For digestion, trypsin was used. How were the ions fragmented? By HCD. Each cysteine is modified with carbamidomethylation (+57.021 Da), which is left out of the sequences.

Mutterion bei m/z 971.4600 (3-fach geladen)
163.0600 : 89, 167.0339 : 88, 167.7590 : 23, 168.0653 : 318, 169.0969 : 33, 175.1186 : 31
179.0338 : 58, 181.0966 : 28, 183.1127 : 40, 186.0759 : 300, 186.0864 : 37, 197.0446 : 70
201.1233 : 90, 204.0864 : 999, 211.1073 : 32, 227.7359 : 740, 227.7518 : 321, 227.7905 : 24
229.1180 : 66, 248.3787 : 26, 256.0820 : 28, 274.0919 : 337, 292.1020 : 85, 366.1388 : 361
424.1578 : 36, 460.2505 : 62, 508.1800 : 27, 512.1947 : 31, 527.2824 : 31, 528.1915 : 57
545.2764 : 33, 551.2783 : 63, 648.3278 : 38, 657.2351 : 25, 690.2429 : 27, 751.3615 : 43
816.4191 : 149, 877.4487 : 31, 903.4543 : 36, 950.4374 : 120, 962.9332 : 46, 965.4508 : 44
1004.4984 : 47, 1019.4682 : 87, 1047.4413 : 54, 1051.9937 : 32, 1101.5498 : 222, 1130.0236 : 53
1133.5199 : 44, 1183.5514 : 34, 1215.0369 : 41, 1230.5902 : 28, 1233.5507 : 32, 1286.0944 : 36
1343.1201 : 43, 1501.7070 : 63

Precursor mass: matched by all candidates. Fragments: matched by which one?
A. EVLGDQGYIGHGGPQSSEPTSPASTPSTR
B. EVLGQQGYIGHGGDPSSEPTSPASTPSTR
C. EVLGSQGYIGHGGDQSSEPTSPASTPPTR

It's B: EVLGQQGYIGHGGDPSSEPTSPASTPSTR. The b and y ions that match come to 11 for A, 16 for B and 4 for C.

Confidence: 99%
Fragment ions: y1 = 175.1186 | y4 = 460.2505 | y6 = 648.3278 | y8 = 816.4191 | y9 = 903.4543 | y10 = 1004.4984 | y11 = 1101.5498 | y11(2+) = 551.2783 | y12 = 1230.5902 | y15 = 1501.7070 | y15(2+) = 751.3615 | y20(2+) = 962.9332 | y21(2+) = 1019.4682 | y26(2+) = 1286.0944 | b2 = 229.1180 | b5 = 527.2824 | b2-H2O = 211.1073 | a2 = 201.1233 | prec-H2O(3+) = 965.4508